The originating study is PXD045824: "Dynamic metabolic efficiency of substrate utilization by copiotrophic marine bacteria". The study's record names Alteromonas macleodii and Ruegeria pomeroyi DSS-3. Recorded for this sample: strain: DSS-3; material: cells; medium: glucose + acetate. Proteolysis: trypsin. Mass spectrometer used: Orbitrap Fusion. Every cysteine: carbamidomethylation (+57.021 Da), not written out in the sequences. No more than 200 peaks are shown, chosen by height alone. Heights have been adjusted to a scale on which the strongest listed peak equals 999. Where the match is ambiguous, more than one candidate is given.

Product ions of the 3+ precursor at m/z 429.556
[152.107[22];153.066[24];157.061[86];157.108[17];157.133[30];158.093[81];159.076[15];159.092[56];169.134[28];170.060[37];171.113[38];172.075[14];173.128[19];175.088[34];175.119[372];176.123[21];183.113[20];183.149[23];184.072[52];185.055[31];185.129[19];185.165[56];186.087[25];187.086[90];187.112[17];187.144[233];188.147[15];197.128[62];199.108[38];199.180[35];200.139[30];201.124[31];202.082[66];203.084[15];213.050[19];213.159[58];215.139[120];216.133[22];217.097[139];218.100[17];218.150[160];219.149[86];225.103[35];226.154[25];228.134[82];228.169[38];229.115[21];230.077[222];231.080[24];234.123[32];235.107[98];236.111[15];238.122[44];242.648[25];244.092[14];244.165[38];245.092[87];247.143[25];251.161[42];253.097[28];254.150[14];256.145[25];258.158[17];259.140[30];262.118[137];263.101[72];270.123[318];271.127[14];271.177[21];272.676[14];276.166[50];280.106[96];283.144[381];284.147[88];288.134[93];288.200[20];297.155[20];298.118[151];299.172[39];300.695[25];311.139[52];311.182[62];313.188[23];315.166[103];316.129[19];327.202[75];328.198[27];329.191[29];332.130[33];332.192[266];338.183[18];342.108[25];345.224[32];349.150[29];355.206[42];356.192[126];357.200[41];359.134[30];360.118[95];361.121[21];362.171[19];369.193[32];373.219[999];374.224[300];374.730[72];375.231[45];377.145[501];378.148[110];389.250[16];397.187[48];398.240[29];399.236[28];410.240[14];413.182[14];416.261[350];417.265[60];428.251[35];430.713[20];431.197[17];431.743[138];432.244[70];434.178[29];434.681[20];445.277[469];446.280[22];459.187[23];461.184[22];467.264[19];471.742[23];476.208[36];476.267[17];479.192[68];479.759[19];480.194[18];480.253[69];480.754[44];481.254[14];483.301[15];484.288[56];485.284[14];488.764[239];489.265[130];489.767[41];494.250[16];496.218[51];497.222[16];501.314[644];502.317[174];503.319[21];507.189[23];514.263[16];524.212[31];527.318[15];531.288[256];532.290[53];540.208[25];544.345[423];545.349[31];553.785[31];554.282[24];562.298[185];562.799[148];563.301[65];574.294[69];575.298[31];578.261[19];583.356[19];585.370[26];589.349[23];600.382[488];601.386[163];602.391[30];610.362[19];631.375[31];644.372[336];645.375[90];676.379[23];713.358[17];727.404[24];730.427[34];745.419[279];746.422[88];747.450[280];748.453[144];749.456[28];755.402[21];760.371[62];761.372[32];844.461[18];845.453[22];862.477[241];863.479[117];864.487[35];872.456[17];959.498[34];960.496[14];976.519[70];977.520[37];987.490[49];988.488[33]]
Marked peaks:
157.108 → y1-H2O
158.093 → y1-NH3
175.119 → y1
176.123 → y1 M+1
187.112 → y3++
242.648 → y4-NH3++
251.161 → y4++
258.158 → y2-H2O
259.140 → y2-NH3
276.166 → y2
283.144 → a2
284.147 → a2 M+1
300.695 → y5++
311.139 → b2
327.202 → internal KPT
355.206 → y3-H2O
356.192 → y3-NH3
362.171 → internal DFV
373.219 → y3
374.224 → y3 M+1
375.231 → y3 M+2
377.145 → internal FND
378.148 → internal FND M+1
397.187 → a3
431.743 → y7++
432.244 → y7++ M+1
479.759 → y8-H2O++
480.253 → y8-NH3++
480.754 → y8-NH3++ M+1
481.254 → y8-NH3++ M+2
483.301 → y4-H2O
484.288 → y4-NH3
488.764 → y8++
489.265 → y8++ M+1
489.767 → y8++ M+2
501.314 → y4
502.317 → y4 M+1
503.319 → y4 M+2
524.212 → internal FNDF
540.208 → b4
553.785 → y9-NH3++
554.282 → y9-NH3++ M+1
562.298 → y9++
562.799 → y9++ M+1
563.301 → y9++ M+2
583.356 → y5-NH3
600.382 → y5
601.386 → y5 M+1
602.391 → y5 M+2
730.427 → y6-NH3
747.450 → y6
748.453 → y6 M+1
749.456 → y6 M+2
844.461 → y7-H2O
845.453 → y7-NH3
862.477 → y7
863.479 → y7 M+1
864.487 → y7 M+2
959.498 → y8-NH3
960.496 → y8-NH3 M+1
976.519 → y8
977.520 → y8 M+1
Peptide matches:
1. YFNDFVKPTR, probability 0.99
Formula: C61H87N15O16; Theoretical neutral mass: 1285.6455 Da; Measured neutral mass: 1285.646 Da; Residues the ladder does not order: none